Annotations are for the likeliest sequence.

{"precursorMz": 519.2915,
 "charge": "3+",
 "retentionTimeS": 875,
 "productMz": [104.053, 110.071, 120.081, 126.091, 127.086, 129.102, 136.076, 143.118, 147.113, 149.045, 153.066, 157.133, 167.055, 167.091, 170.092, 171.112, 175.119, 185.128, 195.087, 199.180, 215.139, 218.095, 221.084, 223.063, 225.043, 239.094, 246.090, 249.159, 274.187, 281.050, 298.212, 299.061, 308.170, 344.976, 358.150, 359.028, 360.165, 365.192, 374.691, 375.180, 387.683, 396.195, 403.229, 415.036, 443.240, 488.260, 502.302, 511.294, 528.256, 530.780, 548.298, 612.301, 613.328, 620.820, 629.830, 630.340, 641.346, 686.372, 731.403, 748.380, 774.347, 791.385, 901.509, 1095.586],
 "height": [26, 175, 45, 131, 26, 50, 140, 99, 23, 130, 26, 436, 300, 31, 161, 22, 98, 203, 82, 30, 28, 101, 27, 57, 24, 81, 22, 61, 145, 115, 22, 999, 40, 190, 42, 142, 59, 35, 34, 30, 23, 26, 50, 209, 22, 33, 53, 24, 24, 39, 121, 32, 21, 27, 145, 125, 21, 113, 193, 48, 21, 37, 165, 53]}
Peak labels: 110.071 [Imm-H], 126.091 [Imm-K(ac)-NH3], 136.076 [Imm-Y], 143.118 [Imm-K(ac)], 157.133 [a2], 175.119 [y1], 185.128 [b2], 274.187 [y2], 298.212 [b3], 358.150 [internal-YGH], 365.192 [internal-GHK(ac)], 403.229 [y3], 502.302 [y4], 528.256 [internal-YGHK(ac)], 548.298 [y9++], 613.328 [y5-NH3], 620.820 [y10-H2O++], 629.830 [y10++], 686.372 [y11++], 731.403 [y6], 901.509 [y7], 1095.586 [y9]
Sequences that fit:
* ALLYGHK(ac)TQVEVR [confident]
PTMs: acetylation on K7
Elemental formula: C70H114N20O20
Explained intensity: 41%
Protein match: UvrABC system protein A (uvrA, Q9Z507)
Residues: 352-364
Precursor neutral mass: 1554.853 Da

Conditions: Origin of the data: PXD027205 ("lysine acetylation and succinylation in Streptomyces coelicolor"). Sample from Streptomyces coelicolor. Conditions of this sample: strain: M145; material: mycelium cells; medium: TSB with 50 mM glucose; time: log phase, 2 days. Protease for the digest: trypsin. MS/MS on Q Exactive HF-X, fragmentation by HCD.